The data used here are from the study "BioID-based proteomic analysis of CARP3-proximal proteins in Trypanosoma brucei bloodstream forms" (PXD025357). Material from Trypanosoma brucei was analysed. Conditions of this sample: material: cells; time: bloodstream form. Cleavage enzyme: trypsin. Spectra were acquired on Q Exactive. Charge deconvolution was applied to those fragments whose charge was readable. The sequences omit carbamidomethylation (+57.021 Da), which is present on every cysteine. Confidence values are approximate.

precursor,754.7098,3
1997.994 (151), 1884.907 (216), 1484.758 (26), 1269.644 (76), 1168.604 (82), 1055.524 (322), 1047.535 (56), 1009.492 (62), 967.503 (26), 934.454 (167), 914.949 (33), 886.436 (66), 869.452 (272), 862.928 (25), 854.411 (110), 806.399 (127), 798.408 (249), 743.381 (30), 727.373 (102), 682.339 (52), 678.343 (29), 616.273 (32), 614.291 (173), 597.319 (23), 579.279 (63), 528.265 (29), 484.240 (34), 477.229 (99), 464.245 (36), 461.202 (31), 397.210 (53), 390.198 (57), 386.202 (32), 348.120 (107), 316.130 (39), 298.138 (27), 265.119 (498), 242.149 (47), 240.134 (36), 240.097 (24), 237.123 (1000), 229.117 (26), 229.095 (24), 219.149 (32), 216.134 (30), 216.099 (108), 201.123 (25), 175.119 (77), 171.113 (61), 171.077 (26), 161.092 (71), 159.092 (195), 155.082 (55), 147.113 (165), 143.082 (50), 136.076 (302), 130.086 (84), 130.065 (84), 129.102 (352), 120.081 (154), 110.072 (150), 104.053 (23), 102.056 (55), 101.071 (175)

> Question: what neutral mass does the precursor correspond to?
Using (m/z − 1.00728) × 3, the mass is 2261.108 Da.

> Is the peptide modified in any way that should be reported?
None to report.

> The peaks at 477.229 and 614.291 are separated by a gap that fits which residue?
Measured gap 137.062 versus residue mass 137.059: a match to histidine (H).

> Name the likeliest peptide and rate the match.
TYLGSQQSQTLWAALHSNEK (prob. 0.99)

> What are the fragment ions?
101.071	Q immonium
102.056	E immonium
110.072	H immonium
129.102	y1-H2O+
130.086	y1-NH3+
136.076	Y immonium
143.082	int. AA
147.113	y1+
159.092	W immonium
171.113	int. LG
216.099	int. SQ
237.123	a2+
265.119	b2+
386.202	int. LGSQ
390.198	y3+
477.229	y4+
528.265	y9++
614.291	y5+
727.373	y6+
798.408	y7+
869.452	y8+
934.454	y17-NH3++
1055.524	y9+
1168.604	y10+
1269.644	y11+
1484.758	y13+
1884.907	y17+
1997.994	y18+

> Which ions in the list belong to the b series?
b2.